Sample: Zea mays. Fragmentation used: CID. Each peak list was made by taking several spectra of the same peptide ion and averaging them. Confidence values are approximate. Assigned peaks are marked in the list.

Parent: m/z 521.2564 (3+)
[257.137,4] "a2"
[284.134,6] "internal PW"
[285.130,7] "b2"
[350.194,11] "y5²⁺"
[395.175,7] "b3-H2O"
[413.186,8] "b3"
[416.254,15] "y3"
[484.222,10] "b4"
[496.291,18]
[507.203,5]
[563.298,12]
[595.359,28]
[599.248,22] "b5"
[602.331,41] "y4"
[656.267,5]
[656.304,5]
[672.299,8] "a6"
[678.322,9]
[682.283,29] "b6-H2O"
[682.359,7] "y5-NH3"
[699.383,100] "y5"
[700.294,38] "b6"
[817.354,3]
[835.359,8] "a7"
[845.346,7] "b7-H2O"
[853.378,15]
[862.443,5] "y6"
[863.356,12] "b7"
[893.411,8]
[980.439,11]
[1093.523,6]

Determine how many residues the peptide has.
Number of residues: 12.

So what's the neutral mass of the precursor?
The neutral mass is 1560.747 Da, from (m/z − 1.00728) × 3.

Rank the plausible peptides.
#1 HFQADTYPWIQR 99%

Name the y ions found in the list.
y3, y4, y5 and y6.

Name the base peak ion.
m/z 699.383 is assigned as y5, that is, the last 5 residues (PWIQR), charge 1+.

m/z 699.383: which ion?
Identity of m/z 699.383: y5 - the last 5 residues (PWIQR), charge 1+.

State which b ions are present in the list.
b2, b3, b4, b5, b6 and b7.